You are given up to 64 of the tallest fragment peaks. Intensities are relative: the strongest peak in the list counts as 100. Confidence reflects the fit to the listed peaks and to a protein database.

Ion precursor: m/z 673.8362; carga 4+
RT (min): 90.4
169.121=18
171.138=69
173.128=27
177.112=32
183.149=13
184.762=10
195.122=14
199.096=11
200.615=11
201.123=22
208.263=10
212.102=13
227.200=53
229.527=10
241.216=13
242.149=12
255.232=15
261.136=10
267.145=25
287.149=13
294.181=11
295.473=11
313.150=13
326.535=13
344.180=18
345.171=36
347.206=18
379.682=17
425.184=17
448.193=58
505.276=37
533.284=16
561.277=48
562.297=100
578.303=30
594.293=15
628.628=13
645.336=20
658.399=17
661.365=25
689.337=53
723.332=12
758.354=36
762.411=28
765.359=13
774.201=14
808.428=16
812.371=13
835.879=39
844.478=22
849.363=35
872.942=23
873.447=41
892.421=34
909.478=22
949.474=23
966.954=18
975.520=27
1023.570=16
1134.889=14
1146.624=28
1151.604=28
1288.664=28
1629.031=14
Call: [Gln->pyro-Glu]-QAHQIQC[Carbamidomethyl]VEDLVHEIFTVGPNFK [99%]
Mods: cyclisation to pyroglutamate on the N-terminus and carbamidomethylation on C7; Calculated mass: 2691.3115 Da; Cleavages seen: 15 of 22; Protein match: Large ribosomal subunit protein uL30 (RpL7, P32100); Residues: 184-206; Residues the ladder does not order: Q1-Q4, D10-V12, P20-N21, F22-K23
Fragment matches: internal TV-28 at 173.128, internal TV at 201.123, internal PN at 212.102, internal QI at 242.149, y2 at 294.181, b6^2 at 345.171, b7^2 at 425.184, b4 at 448.193, y4 at 505.276, a5 at 533.284, b5 at 561.277, y5 at 562.297, y6 at 661.365, b6 at 689.337, y7 at 762.411, y14^2 at 808.428, b14^2 at 835.879, b7 at 849.363, y15^2 at 872.942, y15^2 iso1 at 873.447, b15^2 at 892.421, y8 at 909.478, y10 at 1151.604, y11 at 1288.664

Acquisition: The specimen is from Drosophila melanogaster. Sample details: material: ovary; extract: streptavidin-enriched biotinylated peptides. Proteins were digested with trypsin. The instrument was Orbitrap Eclipse, and the fragmentation method was HCD.